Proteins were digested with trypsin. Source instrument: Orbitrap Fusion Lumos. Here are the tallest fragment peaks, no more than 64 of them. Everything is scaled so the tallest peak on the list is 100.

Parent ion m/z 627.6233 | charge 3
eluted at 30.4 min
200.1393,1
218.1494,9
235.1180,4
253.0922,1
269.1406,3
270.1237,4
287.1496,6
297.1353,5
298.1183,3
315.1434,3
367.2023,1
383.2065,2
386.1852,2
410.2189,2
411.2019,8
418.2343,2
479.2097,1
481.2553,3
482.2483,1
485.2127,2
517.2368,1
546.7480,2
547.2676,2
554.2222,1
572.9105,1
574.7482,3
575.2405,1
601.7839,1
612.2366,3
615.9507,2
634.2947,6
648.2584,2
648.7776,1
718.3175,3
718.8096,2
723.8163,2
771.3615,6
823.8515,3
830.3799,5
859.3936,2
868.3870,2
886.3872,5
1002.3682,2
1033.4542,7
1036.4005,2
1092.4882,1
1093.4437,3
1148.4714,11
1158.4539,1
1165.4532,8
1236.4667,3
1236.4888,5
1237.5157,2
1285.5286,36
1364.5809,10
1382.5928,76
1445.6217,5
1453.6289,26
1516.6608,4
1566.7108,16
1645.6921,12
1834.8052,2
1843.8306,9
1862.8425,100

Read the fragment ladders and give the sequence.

For the precursor at m/z 627.6233 in charge state 3+, the neutral mass is 1879.848 Da.

With water plus a proton (19.018) as the starting point, the y ladder from the C-terminus reads:
y2 218.1494: +199.1316 = a mass that would fit A + K
y4 418.2343: +200.0849 = a mass that would fit A + E
y5 547.2676: +129.0333 = E
y6 634.2947: +87.0271 = S
y7 771.3615: +137.0668 = H
y8 886.3872: +115.0257 = D
y9 1033.4542: +147.0670 = F
y10 1148.4714: +115.0172 = D
y11 1285.5286: +137.0572 = H
y12 1382.5928: +97.0642 = P
y13 1453.6289: +71.0361 = A
y14 1566.7108: +113.0819 = L/I
Intact peptide (MH+) less the final y ion: 314.14 = a mass that would fit Q + W

Sequence with mass gaps: (314.14 Da)LAPHDFDHSE(200.0849 Da)(199.1316 Da). Any L could be I.

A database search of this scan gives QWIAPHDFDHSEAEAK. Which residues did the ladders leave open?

314.14: QW, 314.138 by calculation
200.0849: AE, 200.080 by calculation
199.1316: AK, 199.132 by calculation
Total: 1879.849 Da calculated, 1879.848 Da from the precursor.

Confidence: 99%
Assignments:
y12	1382.59
y11	1285.53
y13	1453.63
y14	1566.71
b14-18	1645.69
y10	1148.47
y12-18	1364.58
y2	218.15
b3-17	411.20
y9	1033.45
y6	634.29
y7	771.36
a2	287.15
b12-18	1445.62
y8	886.39
b7-18	830.38
b2-18	297.14
b13-18	1516.66
int. PH	235.12
y10^2	574.75
int. PHDFD	612.24
b2-17	298.12
b4-18	481.26
y13-18^2	718.32
b2	315.14
b14-17^2	823.85
b3-18	410.22
y5	547.27
b9-18^2	546.75
b12-17^2	723.82
y7^2	386.19
y13^3	485.21
y4	418.23
y8-18	868.39
y13-17^2	718.81
int. HD	253.09
y9^2	517.24
b9-18	1092.49
y2-18	200.14